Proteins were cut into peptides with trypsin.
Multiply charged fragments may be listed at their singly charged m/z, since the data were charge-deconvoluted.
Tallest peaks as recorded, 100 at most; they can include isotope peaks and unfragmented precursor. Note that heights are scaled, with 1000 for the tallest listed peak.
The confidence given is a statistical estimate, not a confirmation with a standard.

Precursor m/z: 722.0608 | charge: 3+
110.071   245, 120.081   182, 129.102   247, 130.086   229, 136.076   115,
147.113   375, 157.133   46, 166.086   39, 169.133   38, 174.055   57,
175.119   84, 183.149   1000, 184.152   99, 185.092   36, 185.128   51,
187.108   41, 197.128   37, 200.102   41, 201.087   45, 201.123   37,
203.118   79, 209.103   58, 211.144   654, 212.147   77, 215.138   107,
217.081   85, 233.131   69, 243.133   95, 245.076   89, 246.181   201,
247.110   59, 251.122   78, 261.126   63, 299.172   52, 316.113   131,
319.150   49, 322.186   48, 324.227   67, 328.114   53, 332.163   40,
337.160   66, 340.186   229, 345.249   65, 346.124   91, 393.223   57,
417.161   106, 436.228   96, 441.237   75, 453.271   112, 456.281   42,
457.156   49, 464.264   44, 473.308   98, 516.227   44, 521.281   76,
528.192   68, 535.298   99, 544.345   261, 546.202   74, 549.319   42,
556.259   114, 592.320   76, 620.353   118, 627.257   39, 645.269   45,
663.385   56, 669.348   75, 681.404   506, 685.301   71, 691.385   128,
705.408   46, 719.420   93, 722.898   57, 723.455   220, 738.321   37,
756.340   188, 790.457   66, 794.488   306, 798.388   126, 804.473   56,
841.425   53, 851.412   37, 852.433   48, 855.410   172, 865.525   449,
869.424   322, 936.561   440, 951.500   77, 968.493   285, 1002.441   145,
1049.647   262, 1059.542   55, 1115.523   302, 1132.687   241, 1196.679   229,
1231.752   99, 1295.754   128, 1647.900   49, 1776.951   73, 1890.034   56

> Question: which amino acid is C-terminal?
The residue is lysine (K).

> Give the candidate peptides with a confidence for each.
LPIETDEAVM(ox)LAALHAQVVK
Conf.: 0.99

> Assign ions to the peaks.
{"110.071": "Imm-H", "129.102": "y1-H2O", "130.086": "y1-NH3", "147.113": "y1", "157.133": "internal LA-CO", "183.149": "a2", "184.152": "a2 iso1", "185.128": "internal LA", "200.102": "internal AQ", "201.087": "internal EA", "209.103": "internal HA", "211.144": "b2", "212.147": "b2 iso1", "215.138": "internal IE-CO", "217.081": "internal TD", "233.131": "internal M(ox)L-CO", "243.133": "internal IE", "245.076": "internal DE", "246.181": "y2", "247.110": "internal VM(ox)", "261.126": "internal M(ox)L", "299.172": "internal AQV", "316.113": "internal DEA", "322.186": "internal ALH", "324.227": "b3", "328.114": "internal ETD-H2O", "332.163": "internal M(ox)LA", "337.160": "internal HAQ", "340.186": "internal PIE", "345.249": "y3", "346.124": "internal ETD", "393.223": "internal AALH", "417.161": "internal TDEA", "436.228": "internal HAQV", "441.237": "internal PIET", "453.271": "b4", "456.281": "y4-NH3", "473.308": "y4", "544.345": "y5", "556.259": "internal PIETD", "669.348": "b6", "681.404": "y6", "685.301": "internal PIETDE", "794.488": "y7", "798.388": "b7", "841.425": "a8", "851.412": "b8-H2O", "865.525": "y8", "869.424": "b8", "936.561": "y9", "968.493": "b9", "1049.647": "y10", "1115.523": "b10", "1132.687": "y11-CH4SO", "1196.679": "y11", "1231.752": "y12-CH4SO", "1295.754": "y12", "1647.900": "y16-CH4SO", "1776.951": "y17-CH4SO", "1890.034": "y18-CH4SO"}

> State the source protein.
Myosin-I heavy chain isoform X1 (LOC118275869, A0A9R0EQR9, Spodoptera frugiperda), residues 2085 to 2104 (not unique: other genes encoding it, 1).

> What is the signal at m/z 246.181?
m/z 246.181 corresponds to y2, i.e. the last 2 residues (VK), charge 1+.